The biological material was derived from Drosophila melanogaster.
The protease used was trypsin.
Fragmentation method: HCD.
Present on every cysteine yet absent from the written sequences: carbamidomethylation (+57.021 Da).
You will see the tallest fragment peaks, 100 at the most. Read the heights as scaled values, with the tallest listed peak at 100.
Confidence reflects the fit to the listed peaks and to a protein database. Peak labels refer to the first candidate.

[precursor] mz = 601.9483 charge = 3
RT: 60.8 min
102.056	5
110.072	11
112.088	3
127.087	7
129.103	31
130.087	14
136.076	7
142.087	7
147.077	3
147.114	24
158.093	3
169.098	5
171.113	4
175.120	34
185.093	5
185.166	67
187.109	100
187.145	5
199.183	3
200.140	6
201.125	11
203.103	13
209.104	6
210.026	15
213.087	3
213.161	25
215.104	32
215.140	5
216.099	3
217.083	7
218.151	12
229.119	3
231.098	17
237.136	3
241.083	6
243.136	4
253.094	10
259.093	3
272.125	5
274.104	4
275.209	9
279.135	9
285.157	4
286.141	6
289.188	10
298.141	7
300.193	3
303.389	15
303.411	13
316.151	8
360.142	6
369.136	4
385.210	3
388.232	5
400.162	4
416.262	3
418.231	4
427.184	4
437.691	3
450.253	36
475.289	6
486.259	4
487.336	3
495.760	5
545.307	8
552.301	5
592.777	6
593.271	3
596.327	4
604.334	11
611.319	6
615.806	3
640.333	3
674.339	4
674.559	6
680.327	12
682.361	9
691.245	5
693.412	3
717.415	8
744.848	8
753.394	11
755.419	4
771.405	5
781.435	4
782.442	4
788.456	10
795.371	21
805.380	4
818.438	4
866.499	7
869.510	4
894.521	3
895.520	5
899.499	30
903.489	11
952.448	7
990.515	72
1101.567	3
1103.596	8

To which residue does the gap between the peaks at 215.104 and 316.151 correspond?
The gap equals 101.047 and corresponds to threonine (T), which has a residue mass of 101.048.

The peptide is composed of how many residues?
16 residues in total.

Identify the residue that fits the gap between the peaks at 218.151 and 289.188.
The separation is 71.037, consistent with alanine (A) at residue mass 71.037.

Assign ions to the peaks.
147.114 y1 +K | 218.151 y2 +A | 289.188 y3 +A | 418.231 y4 +E | 899.499 y8 | 450.253 y8^2 | 1101.567 y10 +SD | 615.806 y11^2 +E | 680.327 y12^2 +E | 744.848 y13^2 +E | 795.371 y14^2 +T | 215.104 b2 +DV | 316.151 b3 +T | 129.103 y1-H2O | 130.087 y1-NH3 | 200.140 y2-H2O | 201.125 y2-NH3 | 298.141 b3-H2O | 427.184 b4-H2O | 187.109 a2 | 272.125 int(EAA) | 360.142 int(TEE) | 611.319 int(PREVE) | 102.056 immonium E | 112.088 immonium R-NH3

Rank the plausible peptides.
DVTEEESDPREVEAAK
Probability: 99%

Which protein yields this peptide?
Succinate--CoA ligase [GDP-forming] subunit beta, mitochondrial (ScsbetaG, Q9V470), residues 262 to 277 (not unique: other genes encoding it, 1).